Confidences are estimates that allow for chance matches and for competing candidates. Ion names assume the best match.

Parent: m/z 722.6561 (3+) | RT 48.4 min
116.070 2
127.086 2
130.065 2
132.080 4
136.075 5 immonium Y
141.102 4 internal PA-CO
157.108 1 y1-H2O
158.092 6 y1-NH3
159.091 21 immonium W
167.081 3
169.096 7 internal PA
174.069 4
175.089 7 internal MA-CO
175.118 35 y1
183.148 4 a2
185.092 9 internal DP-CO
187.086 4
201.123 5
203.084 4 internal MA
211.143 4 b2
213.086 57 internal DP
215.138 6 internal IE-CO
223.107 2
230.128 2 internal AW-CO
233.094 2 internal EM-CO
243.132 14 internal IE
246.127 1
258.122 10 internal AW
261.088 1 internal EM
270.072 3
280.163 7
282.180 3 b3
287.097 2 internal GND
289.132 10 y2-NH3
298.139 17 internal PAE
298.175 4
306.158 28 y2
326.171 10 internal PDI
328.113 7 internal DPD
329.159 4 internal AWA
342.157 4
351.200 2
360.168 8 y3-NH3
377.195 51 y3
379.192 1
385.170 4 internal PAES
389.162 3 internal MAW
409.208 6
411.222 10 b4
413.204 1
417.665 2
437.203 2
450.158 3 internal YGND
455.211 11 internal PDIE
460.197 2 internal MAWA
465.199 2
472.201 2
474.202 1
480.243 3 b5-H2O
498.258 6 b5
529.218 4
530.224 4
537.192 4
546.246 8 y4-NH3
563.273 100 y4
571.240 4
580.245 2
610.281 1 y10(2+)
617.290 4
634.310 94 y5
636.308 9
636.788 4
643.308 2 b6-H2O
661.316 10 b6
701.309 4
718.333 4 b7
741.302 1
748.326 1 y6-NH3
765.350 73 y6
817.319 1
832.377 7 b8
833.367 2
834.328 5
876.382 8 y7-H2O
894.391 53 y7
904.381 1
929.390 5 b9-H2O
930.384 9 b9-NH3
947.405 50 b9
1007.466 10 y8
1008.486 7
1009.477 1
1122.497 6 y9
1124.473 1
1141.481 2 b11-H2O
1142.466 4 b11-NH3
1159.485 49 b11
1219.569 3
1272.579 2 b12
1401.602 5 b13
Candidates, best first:
1. LPAESYGNDPDIEMAWAMR	confident
Modifications: none
Chemical formula: C94H140N24O31S2
Monoisotopic mass: 2164.9558 Da
Protein match: Protein PBDC1 (PBDC1, Q9BVG4)
Residues: 24-42
Residues whose order the peaks leave open: L1-P2

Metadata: Sample organism: Homo sapiens. Fragmentation by HCD.